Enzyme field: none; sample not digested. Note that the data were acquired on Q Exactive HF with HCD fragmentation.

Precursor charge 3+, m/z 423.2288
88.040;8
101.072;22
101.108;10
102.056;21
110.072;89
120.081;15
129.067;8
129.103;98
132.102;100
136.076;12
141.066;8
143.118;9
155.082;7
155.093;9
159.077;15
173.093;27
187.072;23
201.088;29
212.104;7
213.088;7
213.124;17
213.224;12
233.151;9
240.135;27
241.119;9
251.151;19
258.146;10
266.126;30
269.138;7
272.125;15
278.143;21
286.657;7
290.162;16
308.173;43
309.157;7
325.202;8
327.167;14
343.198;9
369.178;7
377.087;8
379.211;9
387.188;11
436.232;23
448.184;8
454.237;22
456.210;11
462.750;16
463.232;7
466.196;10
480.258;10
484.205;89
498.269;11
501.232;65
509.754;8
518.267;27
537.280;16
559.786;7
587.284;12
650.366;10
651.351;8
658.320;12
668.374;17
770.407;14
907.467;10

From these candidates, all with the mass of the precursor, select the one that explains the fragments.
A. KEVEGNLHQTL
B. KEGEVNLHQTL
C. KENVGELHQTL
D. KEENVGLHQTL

Answer: D
The b and y ions that match come to 8 for A, 8 for B, 8 for C and 11 for D.

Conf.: confident
Ions assigned: 101.07 Imm-Q, 101.11 a(1), 102.06 Imm-E, 110.07 Imm-H, 132.10 y(1), 233.15 y(2), 240.14 b(2)-H2O, 241.12 b(2)-NH3, 251.15 int(LH), 258.15 b(2), 266.13 int(HQ), 308.17 int(GLH), 343.20 y(3)-H2O, 369.18 b(3)-H2O, 379.21 int(LHQ), 387.19 b(3), 436.23 int(GLHQ), 454.24 b(8)^2+, 480.26 y(4)-H2O, 484.21 b(4)-NH3, 498.27 y(4), 501.23 b(4), 509.75 b(9)-NH3^2+, 518.27 b(9)^2+, 559.79 b(10)-H2O^2+, 650.37 y(6)-H2O, 651.35 y(6)-NH3, 668.37 y(6), 770.41 b(7), 907.47 b(8)